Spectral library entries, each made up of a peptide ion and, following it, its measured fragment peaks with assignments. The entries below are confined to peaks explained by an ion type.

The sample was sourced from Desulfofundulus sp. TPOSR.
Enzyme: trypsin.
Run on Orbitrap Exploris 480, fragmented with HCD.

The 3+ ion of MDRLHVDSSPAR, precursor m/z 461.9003
104.054|11 "imm(M)";
110.072|17 "imm(H)";
112.088|7 "imm(R-17)";
175.119|32 "y1";
326.184|10 "y3-17";
327.165|44 "b5(2+)";
343.210|20 "y3";
379.879|8 "y10(3+)";
403.180|11 "b3";
430.246|10 "y4";
434.210|32 "b7(2+)";
516.268|8 "b4";
517.273|61 "y5";
569.311|6 "y10(2+)";
618.316|8 "y11-17(2+)";
626.828|16 "y11(2+)";
632.302|100 "y6";
653.320|67 "b5";
731.372|26 "y7"
ID confidence: 0.99

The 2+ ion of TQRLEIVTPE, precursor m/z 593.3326
102.056|9 "imm(E)";
148.061|3 "y1";
245.115|100 "y2";
346.164|11 "y3";
584.328|5 "p-18(2+)";
610.331|3 "b5-18";
628.342|7 "b5";
741.429|15 "b6";
840.498|26 "b7";
913.553|17 "a8";
923.538|10 "b8-18";
941.548|38 "b8"
ID confidence: 0.99

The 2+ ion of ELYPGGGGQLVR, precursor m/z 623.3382
136.076|38 "imm(Y)";
155.082|3 "internal PG";
175.120|3 "y1";
212.104|2 "internal PGG";
215.140|22 "a2";
225.125|5 "b2-18";
243.135|31 "b2";
388.188|1 "b3-18";
406.201|2 "b3";
420.740|78 "y9(2+)";
502.272|15 "y10(2+)";
572.355|1 "y5";
629.374|4 "y6";
686.398|11 "y7";
743.420|31 "y8";
823.446|2 "y9-17";
840.473|100 "y9";
1003.540|7 "y10"
ID confidence: 0.99

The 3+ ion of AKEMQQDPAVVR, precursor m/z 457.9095
101.072|12 "imm(Q)";
104.053|13 "imm(M)";
129.115|5 "imm(R)";
175.120|12 "y1";
200.141|10 "b2";
257.164|10 "y2-17";
268.168|8 "internal PAV";
271.178|27 "y5(2+)";
274.190|6 "y2";
311.173|6 "b3-18";
329.187|5 "b3";
373.259|18 "y3";
444.296|19 "y4";
460.226|5 "b4";
524.321|5 "y5-17";
541.350|100 "y5";
588.279|5 "b5";
656.379|8 "y6";
831.371|9 "b7"
ID confidence: 0.99

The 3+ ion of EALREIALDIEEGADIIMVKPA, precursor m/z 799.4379
102.056|8 "a1";
187.109|100 "y2";
201.125|13 "internal LD-28";
229.119|13 "internal LD";
315.204|54 "y3";
373.139|8 "internal EGAD";
506.283|8 "b9(2+)";
545.315|16 "y5";
572.314|9 "y11(2+)";
741.898|8 "y14-18(2+)";
783.433|27 "b7";
813.413|38 "b15(2+)";
869.954|13 "b16(2+)";
896.532|31 "b8";
1011.551|75 "b9";
1014.558|16 "y10";
1124.628|30 "b10";
1253.683|23 "b11"
ID confidence: 0.99